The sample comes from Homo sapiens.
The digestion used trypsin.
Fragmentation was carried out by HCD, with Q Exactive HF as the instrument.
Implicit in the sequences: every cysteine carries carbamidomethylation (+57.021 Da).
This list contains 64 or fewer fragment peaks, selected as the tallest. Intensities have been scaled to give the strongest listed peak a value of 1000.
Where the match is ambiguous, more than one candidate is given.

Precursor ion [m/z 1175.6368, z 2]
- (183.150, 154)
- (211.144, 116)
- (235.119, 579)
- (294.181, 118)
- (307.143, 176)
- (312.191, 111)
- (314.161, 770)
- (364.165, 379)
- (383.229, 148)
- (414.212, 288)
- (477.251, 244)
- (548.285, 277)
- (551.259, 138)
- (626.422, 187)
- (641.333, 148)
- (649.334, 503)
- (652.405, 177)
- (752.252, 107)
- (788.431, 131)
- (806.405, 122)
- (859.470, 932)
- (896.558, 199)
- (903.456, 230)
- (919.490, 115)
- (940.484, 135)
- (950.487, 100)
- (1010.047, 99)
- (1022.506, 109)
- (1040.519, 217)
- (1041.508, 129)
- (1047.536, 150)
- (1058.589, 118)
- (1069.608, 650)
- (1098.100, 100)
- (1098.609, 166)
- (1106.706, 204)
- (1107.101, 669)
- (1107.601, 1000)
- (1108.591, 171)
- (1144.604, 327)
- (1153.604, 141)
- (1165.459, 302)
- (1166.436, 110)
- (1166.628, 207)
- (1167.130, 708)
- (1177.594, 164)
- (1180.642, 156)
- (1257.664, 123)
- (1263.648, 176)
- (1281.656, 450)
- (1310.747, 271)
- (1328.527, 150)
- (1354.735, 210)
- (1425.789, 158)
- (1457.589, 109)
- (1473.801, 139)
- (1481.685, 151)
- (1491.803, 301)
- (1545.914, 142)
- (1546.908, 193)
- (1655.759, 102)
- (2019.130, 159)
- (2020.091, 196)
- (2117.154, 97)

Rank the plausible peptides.
HPPHTELLDLQPLPITALGCK
ID confidence: 99%

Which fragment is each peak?
y2 307.143, y3 364.165, y4 477.251, y5 548.285, y6 649.334, y8 859.470, y10 1069.608, y12 1310.747, y13 1425.789, y18^2+ 1010.047, y19^2+ 1058.589, y20^2+ 1107.101, b2 235.119, b9 1040.519, b10 1153.604, b11 1281.656, b11^2+ 641.333, b13 1491.803, y11-NH3 1180.642, y20-H2O^2+ 1098.100, b3-H2O 314.161, b9-H2O 1022.506, b11-H2O 1263.648, b13-H2O 1473.801, prec-H2O^2+ 1166.628, prec-NH3^2+ 1167.130, internal PL-CO 183.150, internal PL 211.144, internal PIT-H2O 294.181, internal PIT 312.191, internal PITA 383.229, y20-H2O^2+ M+1 1098.609, y20^2+ M+1 1107.601